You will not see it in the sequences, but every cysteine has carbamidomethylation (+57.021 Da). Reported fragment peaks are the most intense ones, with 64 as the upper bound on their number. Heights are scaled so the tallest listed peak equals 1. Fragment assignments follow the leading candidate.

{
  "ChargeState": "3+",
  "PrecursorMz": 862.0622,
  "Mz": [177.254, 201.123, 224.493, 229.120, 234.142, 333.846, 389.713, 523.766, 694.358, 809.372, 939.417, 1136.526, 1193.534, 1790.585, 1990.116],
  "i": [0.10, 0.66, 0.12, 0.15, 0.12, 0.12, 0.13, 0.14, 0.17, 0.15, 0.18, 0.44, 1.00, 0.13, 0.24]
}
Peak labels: {"y5+": 694.36, "y6+ +D": 809.37, "y9+ +PTE": 1136.53, "y10+ +G": 1193.53, "b2+ +DI": 229.12, "a2+": 201.12}
Possible identities:
1) DIDTGSLFLDEGQGPTEDYENLR (prob. 60%)
Observed mass: 2583.165 Da

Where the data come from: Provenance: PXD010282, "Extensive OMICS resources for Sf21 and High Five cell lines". Species listed for the study: Spodoptera frugiperda and Trichoplusia ni. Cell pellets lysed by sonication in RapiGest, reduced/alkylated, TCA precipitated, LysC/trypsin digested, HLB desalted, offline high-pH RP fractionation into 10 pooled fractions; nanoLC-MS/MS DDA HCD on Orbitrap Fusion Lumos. The sample: strain: High Five; material: cells; extract: tryptic peptides, high pH reversed-phase prefractionated; method: MaxQuant Andromeda peak list, HCD FTMS. Proteins were proteolysed with trypsin. The peak lists were processed by MaxQuant, which moves fragments of known charge to their 1+ m/z.